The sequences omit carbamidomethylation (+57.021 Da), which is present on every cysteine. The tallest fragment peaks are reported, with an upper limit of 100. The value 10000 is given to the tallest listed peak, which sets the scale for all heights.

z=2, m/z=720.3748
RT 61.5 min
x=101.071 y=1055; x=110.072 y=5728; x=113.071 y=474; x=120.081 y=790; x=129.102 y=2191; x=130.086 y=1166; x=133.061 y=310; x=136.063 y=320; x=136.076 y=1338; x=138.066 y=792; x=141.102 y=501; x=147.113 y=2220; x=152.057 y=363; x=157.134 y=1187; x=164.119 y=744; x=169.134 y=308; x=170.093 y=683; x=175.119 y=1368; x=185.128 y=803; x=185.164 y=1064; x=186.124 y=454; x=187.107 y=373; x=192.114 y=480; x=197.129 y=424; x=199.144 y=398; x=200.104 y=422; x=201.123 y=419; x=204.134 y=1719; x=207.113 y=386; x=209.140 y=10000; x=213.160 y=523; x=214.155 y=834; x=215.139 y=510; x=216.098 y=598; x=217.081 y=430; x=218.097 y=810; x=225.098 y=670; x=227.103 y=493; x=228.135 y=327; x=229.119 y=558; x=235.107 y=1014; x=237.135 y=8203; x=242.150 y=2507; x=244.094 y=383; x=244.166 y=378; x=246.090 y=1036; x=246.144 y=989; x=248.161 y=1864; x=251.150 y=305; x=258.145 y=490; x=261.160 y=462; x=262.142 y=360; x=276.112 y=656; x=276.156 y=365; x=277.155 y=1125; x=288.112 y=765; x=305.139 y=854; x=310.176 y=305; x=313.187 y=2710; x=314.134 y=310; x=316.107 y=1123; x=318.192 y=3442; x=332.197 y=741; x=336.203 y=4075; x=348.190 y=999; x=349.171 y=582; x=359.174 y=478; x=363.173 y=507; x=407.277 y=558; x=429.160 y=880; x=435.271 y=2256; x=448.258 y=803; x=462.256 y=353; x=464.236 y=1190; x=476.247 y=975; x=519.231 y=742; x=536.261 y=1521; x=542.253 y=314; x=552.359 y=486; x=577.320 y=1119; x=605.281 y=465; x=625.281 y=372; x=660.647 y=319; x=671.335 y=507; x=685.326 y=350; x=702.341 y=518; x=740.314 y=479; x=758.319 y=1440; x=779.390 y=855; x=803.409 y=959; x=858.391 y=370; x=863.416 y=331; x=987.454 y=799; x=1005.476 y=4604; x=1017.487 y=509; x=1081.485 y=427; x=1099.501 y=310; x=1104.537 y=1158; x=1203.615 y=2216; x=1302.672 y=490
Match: HVVVPESDLTDTK (prob. 0.99)
Molecular formula: C62H102N16O23; Theoretical neutral mass: 1438.7304 Da; Share of listed intensity explained: 53%; Bonds covered: 8 of 12; Taxon: Caenorhabditis elegans; Measured neutral mass: 1438.735 Da
Assignments:
| m/z | ion |
|---|---|
| 147.113 | y(1) |
| 248.161 | y(2) |
| 464.236 | y(4) |
| 577.320 | y(5) |
| 1005.476 | y(9) |
| 1104.537 | y(10) |
| 1203.615 | y(11) |
| 1302.672 | y(12) |
| 237.135 | b(2) |
| 336.203 | b(3) |
| 435.271 | b(4) |
| 129.102 | y(1)-H2O |
| 130.086 | y(1)-NH3 |
| 987.454 | y(9)-H2O |
| 318.192 | b(3)-H2O |
| 209.140 | a(2) |
| 407.277 | a(4) |
| 169.134 | int(VP-CO) |
| 197.129 | int(VP) |
| 199.144 | int(VV) |
| 201.123 | int(DL-CO) |
| 215.139 | int(LT) |
| 217.081 | int(ES) |
| 227.103 | int(PE) |
| 229.119 | int(DL) |
| 314.134 | int(PES) |
| 429.160 | int(PESD) |
| 110.072 | immonium H |

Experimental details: The study's record names Caenorhabditis elegans and Homo sapiens. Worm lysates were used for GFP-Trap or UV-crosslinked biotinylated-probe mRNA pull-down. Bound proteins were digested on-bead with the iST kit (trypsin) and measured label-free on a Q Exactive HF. Digestion enzyme: trypsin. Fragment spectra were generated by HCD and measured on Q Exactive HF.